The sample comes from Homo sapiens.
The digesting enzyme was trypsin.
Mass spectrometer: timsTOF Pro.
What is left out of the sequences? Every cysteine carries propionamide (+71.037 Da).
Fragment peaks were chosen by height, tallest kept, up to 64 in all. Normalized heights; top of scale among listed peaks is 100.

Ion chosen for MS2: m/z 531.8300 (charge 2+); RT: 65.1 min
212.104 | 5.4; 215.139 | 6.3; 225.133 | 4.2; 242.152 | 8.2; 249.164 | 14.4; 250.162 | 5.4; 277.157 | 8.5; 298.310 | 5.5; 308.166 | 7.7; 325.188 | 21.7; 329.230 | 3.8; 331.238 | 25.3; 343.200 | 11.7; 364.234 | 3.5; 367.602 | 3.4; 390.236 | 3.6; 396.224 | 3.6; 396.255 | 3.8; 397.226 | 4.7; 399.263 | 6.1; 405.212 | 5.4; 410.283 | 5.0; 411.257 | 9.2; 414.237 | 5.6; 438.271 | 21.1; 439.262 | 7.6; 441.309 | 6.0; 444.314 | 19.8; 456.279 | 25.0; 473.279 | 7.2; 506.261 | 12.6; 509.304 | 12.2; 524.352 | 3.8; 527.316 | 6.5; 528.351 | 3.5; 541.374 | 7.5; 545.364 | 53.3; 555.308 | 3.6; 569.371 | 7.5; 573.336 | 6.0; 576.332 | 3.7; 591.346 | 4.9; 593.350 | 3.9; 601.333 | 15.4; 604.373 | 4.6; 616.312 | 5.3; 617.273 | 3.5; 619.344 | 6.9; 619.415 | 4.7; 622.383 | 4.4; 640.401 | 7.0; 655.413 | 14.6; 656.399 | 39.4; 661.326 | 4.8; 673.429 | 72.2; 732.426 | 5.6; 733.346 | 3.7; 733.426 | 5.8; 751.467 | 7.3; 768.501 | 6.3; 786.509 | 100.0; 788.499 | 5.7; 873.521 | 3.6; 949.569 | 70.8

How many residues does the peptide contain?
Residues: 9.

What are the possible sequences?
IYLQTLLAK
ID confidence: firm

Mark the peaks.
internal-TL	215.14
a2	249.16
b2	277.16
y3	331.24
b3	390.24
internal-YLQ	405.21
y4	444.31
internal-LQTL	456.28
internal-YLQT	506.26
y5	545.36
a5	591.35
b5-H2O	601.33
b5	619.34
y6-H2O	655.41
y6-NH3	656.40
y6	673.43
b6	732.43
y7-H2O	768.50
y7	786.51
y8	949.57

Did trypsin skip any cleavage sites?
It has none.